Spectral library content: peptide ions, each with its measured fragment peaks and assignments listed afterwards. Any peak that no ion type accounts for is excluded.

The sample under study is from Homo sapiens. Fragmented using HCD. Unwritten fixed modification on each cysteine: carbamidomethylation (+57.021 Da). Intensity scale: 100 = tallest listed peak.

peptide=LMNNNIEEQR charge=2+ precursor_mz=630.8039
<peaks>
1. 101.072 = 6.3 [Q immonium]
2. 104.053 = 10.7 [M immonium]
3. 175.119 = 24.5 [y1]
4. 217.137 = 71.6 [a2]
5. 229.093 = 13.8 [int(NN)]
6. 245.132 = 18.4 [b2]
7. 246.091 = 10.2 [int(MN)]
8. 286.151 = 4.9 [y2-NH3]
9. 303.178 = 27.0 [y2]
10. 343.136 = 7.2 [int(NNN)]
11. 432.221 = 23.2 [y3]
12. 543.251 = 8.6 [y4-H2O]
13. 561.263 = 65.6 [y4]
14. 570.234 = 4.8 [b5-NH3]
15. 587.258 = 5.4 [b5]
16. 674.347 = 34.0 [y5]
17. 771.367 = 6.9 [y6-NH3]
18. 788.390 = 31.8 [y6]
19. 885.407 = 6.0 [y7-NH3]
20. 902.433 = 30.4 [y7]
21. 999.449 = 26.3 [y8-NH3]
22. 1016.476 = 100.0 [y8]
23. 1130.492 = 6.9 [y9-NH3]
24. 1147.515 = 12.3 [y9]
</peaks>
Assignment confidence: firm

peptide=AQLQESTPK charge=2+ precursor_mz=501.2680
<peaks>
1. 129.103 = 4.4 [y1-H2O]
2. 147.114 = 2.9 [y1]
3. 172.109 = 3.3 [a2]
4. 183.077 = 44.7 [b2-NH3]
5. 200.104 = 84.1 [b2]
6. 242.149 = 6.2 [int(QL)]
7. 244.166 = 31.5 [y2]
8. 313.189 = 8.7 [b3]
9. 345.215 = 9.6 [y3]
10. 371.192 = 3.3 [int(LQE)]
11. 432.248 = 16.3 [y4]
12. 456.745 = 10.6 [y8-H2O++]
13. 543.280 = 4.3 [y5-H2O]
14. 561.289 = 27.6 [y5]
15. 671.342 = 4.5 [y6-H2O]
16. 672.327 = 15.3 [y6-NH3]
17. 689.351 = 44.0 [y6]
18. 802.432 = 100.0 [y7]
19. 913.469 = 13.7 [y8-NH3]
</peaks>
Assignment confidence: firm

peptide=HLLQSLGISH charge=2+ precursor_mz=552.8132
<peaks>
1. 110.071 = 100.0 [H immonium]
2. 138.066 = 6.0 [y1-H2O]
3. 156.077 = 79.1 [y1]
4. 223.156 = 64.6 [a2]
5. 225.098 = 15.8 [y2-H2O]
6. 243.109 = 65.1 [y2]
7. 251.151 = 78.3 [b2]
8. 346.224 = 15.6 [b3-H2O]
9. 356.195 = 6.0 [y3]
10. 364.233 = 11.7 [b3]
11. 413.215 = 18.3 [y4]
12. 492.294 = 9.9 [b4]
13. 526.300 = 7.5 [y5]
14. 543.805 = 8.3 [prec-H2O++]
15. 579.330 = 5.2 [b5]
16. 613.331 = 12.0 [y6]
17. 724.368 = 7.6 [y7-NH3]
18. 731.422 = 4.0 [b7-H2O]
19. 741.393 = 7.9 [y7]
20. 749.430 = 24.8 [b7]
21. 834.515 = 5.4 [a8]
22. 854.473 = 38.0 [y8]
23. 862.518 = 10.7 [b8]
24. 931.529 = 7.5 [b9-H2O]
25. 949.550 = 9.1 [b9]
26. 967.560 = 16.2 [y9]
</peaks>
Assignment confidence: firm

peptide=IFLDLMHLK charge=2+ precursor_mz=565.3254
<peaks>
1. 110.072 = 1.6 [H immonium]
2. 120.081 = 24.5 [F immonium]
3. 129.103 = 1.8 [y1-H2O]
4. 130.087 = 1.7 [y1-NH3]
5. 147.113 = 4.7 [y1]
6. 233.165 = 89.4 [a2]
7. 251.149 = 2.5 [int(HL)]
8. 260.197 = 5.1 [y2]
9. 261.160 = 59.0 [b2]
10. 342.203 = 1.6 [int(LDL)]
11. 374.244 = 3.3 [b3]
12. 376.186 = 3.5 [int(FLD)]
13. 382.191 = 2.5 [int(LMH)]
14. 397.255 = 10.4 [y3]
15. 435.249 = 8.5 [y7++]
16. 489.272 = 4.5 [b4]
17. 497.217 = 2.1 [int(DLMH)]
18. 508.784 = 21.5 [y8++]
19. 528.296 = 10.7 [y4]
20. 641.380 = 17.5 [y5]
21. 738.398 = 1.4 [y6-H2O]
22. 756.407 = 45.8 [y6]
23. 851.473 = 3.0 [y7-H2O]
24. 869.491 = 100.0 [y7]
25. 983.540 = 3.0 [b8]
26. 1016.560 = 30.4 [y8]
</peaks>
Assignment confidence: firm

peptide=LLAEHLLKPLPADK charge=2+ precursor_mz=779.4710
<peaks>
1. 110.072 = 6.0 [H immonium]
2. 129.102 = 14.6 [y1-H2O]
3. 130.086 = 9.0 [y1-NH3]
4. 147.113 = 15.5 [y1]
5. 169.097 = 6.2 [int(PA)]
6. 227.175 = 30.8 [b2]
7. 262.141 = 18.1 [y2]
8. 284.124 = 14.3 [int(PAD)]
9. 298.214 = 11.4 [b3]
10. 314.174 = 9.8 [int(LAE)]
11. 430.229 = 100.0 [y4]
12. 451.231 = 8.2 [int(LAEH)]
13. 564.316 = 40.8 [b5]
14. 640.369 = 78.7 [y6]
15. 677.398 = 70.4 [b6]
16. 768.458 = 39.2 [y7]
17. 790.484 = 49.5 [b7]
18. 881.548 = 45.0 [y8]
19. 918.582 = 17.2 [b8]
20. 994.623 = 10.2 [y9]
21. 1128.720 = 32.4 [b10]
22. 1131.705 = 12.1 [y10]
</peaks>
Assignment confidence: firm